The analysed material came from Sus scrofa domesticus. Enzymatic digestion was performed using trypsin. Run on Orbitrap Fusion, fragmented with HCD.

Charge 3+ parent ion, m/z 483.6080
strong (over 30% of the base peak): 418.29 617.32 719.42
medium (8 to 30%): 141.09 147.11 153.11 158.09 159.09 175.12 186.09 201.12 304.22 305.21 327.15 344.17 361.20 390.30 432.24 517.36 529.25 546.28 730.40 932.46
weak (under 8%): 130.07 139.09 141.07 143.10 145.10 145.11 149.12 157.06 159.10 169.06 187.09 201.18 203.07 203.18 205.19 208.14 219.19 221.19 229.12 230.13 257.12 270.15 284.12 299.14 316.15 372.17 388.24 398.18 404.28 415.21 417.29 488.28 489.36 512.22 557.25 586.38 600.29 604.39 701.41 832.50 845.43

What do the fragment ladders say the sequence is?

In neutral form, the 3+ precursor at m/z 483.6080 has a mass of 1447.802 Da.

y series, reading in from the C-terminus, initial value water plus a proton (19.018):
y1 175.12: +156.10 = R
y2 361.20: +186.08 = W
y3 432.24: +71.04 = A
y4 546.28: +114.04 = N
y5 617.32: +71.04 = A
y6 730.40: +113.08 = L/I
y7 845.43: +115.03 = D
y8 932.46: +87.03 = S
Remaining mass between the last y ion and MH+: 516.35 = a gap that fits L/I + V, after taking off the terminal +304.21 (order open)

b ladder as read from the N-terminus, with a proton (1.007) as the base:
b2 517.36: +516.35 = a gap that fits L/I + V, after taking off the terminal +304.21 (order open)
b3 604.39: +87.03 = S
b4 719.42: +115.03 = D
b5 832.50: +113.08 = L/I

Together the steps give [516.35 Da]SDLANAWR, with each open stretch written as its mass. Read L as L or I.

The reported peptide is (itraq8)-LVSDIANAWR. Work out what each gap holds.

(itraq8)-LV weighs 516.358, for the gap of 516.35.
The peptide's calculated mass is 1447.809 Da.

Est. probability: 0.99
Ions assigned: y_1-NH3 = 158.09; Imm-W = 159.09; y_1 = 175.12; internal AN = 186.09; internal SD = 203.07; internal ANA = 257.12; internal SDI = 316.15; y_2-NH3 = 344.17; y_2 = 361.20; internal NAW = 372.17; y_3-NH3 = 415.21; y_3 = 432.24; b_2 = 517.36; y_4-NH3 = 529.25; y_4 = 546.28; b_3-H2O = 586.38; y_5-NH3 = 600.29; b_3 = 604.39; y_5 = 617.32; b_4-H2O = 701.41; b_4 = 719.42; y_6 = 730.40; b_5 = 832.50; y_7 = 845.43; y_8 = 932.46